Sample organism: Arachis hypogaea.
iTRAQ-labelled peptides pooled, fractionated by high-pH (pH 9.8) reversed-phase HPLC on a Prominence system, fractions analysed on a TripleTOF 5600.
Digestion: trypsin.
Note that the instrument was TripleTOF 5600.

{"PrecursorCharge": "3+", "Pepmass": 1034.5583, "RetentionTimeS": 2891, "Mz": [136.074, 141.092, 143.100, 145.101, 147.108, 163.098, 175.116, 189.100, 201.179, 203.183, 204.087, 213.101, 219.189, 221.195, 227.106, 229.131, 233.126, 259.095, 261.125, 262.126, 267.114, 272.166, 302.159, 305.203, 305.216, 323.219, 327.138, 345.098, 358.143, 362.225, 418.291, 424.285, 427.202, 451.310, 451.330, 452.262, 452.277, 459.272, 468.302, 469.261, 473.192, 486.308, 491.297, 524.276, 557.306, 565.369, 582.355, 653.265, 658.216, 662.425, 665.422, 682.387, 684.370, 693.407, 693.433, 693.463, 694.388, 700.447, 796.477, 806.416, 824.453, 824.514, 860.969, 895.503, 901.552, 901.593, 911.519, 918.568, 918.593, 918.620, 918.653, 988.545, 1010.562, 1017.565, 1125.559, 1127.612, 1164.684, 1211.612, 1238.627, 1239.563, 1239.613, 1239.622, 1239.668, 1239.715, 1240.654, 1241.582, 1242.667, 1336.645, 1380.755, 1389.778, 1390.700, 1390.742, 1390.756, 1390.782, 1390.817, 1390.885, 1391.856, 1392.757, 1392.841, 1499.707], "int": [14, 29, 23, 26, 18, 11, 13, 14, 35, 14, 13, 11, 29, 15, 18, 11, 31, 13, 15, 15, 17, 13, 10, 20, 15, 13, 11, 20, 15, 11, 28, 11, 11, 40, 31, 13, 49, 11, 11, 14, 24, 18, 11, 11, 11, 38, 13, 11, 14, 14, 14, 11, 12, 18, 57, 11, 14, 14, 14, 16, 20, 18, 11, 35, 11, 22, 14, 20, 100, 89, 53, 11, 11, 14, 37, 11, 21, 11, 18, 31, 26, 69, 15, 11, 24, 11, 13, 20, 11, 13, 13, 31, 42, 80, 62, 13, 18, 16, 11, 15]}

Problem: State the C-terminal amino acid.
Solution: Lysine, K.

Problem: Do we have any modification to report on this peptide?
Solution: Yes. Reportable: an iTRAQ 8-plex tag on the N-terminus and an iTRAQ 8-plex tag on K21.

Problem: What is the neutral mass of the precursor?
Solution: 3100.653 Da, calculated as (m/z − 1.00728) × 3.

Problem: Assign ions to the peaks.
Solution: 136.074 imm(Y); 358.143 internal PEM; 424.285 a1; 451.310 y1; 452.277 b1; 565.369 b2; 665.422 a3; 693.433 b3; 824.453 b4; 895.503 b5; 901.593 y5-NH3; 918.593 y5; 1125.559 b7; 1164.684 y7; 1239.613 b8; 1336.645 b9; 1390.756 y9; 1499.707 b10

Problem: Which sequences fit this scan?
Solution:
  (+304.21)-FLQMADDNPYVIPEMDPTLRK(+304.21), secure, 99%

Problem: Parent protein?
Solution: 2-oxoglutarate dehydrogenase, mitochondrial (Ahy_A04g017206, A0A445DAA8), residues 793 to 813.